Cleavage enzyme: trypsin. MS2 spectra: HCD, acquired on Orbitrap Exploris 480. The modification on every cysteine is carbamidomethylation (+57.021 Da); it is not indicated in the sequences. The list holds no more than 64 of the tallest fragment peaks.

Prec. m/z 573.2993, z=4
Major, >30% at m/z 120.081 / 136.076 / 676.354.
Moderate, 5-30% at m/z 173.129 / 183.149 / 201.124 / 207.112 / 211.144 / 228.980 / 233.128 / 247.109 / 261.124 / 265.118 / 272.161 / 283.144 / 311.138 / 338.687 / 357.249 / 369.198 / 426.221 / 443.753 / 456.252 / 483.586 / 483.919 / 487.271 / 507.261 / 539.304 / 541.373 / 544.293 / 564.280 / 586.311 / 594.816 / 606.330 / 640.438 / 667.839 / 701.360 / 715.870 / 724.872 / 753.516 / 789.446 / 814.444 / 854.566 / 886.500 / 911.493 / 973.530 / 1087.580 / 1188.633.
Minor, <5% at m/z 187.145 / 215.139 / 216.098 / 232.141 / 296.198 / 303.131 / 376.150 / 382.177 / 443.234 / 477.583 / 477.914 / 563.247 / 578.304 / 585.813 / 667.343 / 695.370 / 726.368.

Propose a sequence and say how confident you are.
{"YFITVAFPYTNSPLHIGHGR": 0.99}

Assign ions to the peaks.
imm. F 120.08 | imm. Y 136.08 | internal TV-CO 173.13 | internal PL-CO 183.15 | internal IT-CO 187.15 | internal TV 201.12 | internal PL 211.14 | internal IT 215.14 | internal TN 216.10 | y(2) 232.14 | internal PY-CO 233.13 | internal YT-H2O 247.11 | internal PY 261.12 | internal YT 265.12 | internal TVA 272.16 | a(2) 283.14 | internal TNS 303.13 | b(2) 311.14 | y(6)(2+) 338.69 | y(3) 369.20 | y(4) 426.22 | y(8)(2+) 443.75 | y(13)(3+) 483.59 | y(13)(3+) M+1 483.92 | y(9)(2+) 487.27 | b(4)-H2O 507.26 | y(5) 539.30 | y(10)(2+) 544.29 | internal PYTNS 563.25 | y(11)-H2O(2+) 585.81 | y(11)-NH3(2+) 586.31 | y(11)(2+) 594.82 | b(5)-H2O 606.33 | y(12)-H2O(2+) 667.34 | y(12)-NH3(2+) 667.84 | y(6) 676.35 | b(6) 695.37 | y(13)-H2O(2+) 715.87 | y(13)(2+) 724.87 | y(7) 789.45 | y(8) 886.50 | y(9) 973.53 | y(10) 1087.58 | y(11) 1188.63

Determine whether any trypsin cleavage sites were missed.
No site was missed.

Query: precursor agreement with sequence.
The computed m/z is 573.2996; the error is therefore -0.6 ppm.

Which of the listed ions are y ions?
y2, y3, y4, y5, y6, y7, y8, y9, y10, y11 and y13.